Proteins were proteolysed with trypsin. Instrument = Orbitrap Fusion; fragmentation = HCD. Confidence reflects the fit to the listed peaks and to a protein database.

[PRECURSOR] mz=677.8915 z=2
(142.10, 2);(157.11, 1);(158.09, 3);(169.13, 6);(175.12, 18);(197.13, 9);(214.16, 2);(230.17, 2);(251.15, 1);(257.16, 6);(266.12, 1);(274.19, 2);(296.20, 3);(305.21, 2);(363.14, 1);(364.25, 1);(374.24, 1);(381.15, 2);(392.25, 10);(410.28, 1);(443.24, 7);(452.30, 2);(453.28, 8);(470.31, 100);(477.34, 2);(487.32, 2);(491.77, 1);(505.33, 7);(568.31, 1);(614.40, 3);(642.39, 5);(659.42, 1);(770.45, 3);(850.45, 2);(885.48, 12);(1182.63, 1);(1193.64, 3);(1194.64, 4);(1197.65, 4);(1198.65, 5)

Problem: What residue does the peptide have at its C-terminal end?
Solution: That is arginine (R).

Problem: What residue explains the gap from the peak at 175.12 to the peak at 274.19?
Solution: The two peaks differ by 99.07; this matches valine (V), residue mass 99.07.

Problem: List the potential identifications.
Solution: {"[TMTpro]-SLHQDPVVR": 0.99}

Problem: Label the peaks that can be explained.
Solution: 470.31: y4, 175.12: y1, 885.48: b5, 392.25: b1, 197.13: int(PV), 453.28: y4-NH3, 443.24: b5²⁺, 505.33: b2, 169.13: int(PV-CO), 257.16: y2-NH3, 642.39: b3, 614.40: a3, 296.20: int(PVV), 770.45: b4, 158.09: y1-NH3, 381.15: int(HQD), 274.19: y2, 305.21: intact tag, 452.30: y4-H2O, 477.34: a2, 487.32: b2-H2O, 850.45: y7, 364.25: a1, 251.15: int(LH), 491.77: b6²⁺, 157.11: y1-H2O, 568.31: y5-NH3, 266.12: int(HQ)

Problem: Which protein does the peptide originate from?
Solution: Heat shock protein 105 kDa (Hsph1, Q66HA8), residues 774 to 782.

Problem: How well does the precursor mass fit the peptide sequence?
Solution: The expected m/z is 677.8917, making the error -0.4 ppm.

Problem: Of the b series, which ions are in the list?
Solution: b1, b2, b3, b4, b5 and b6.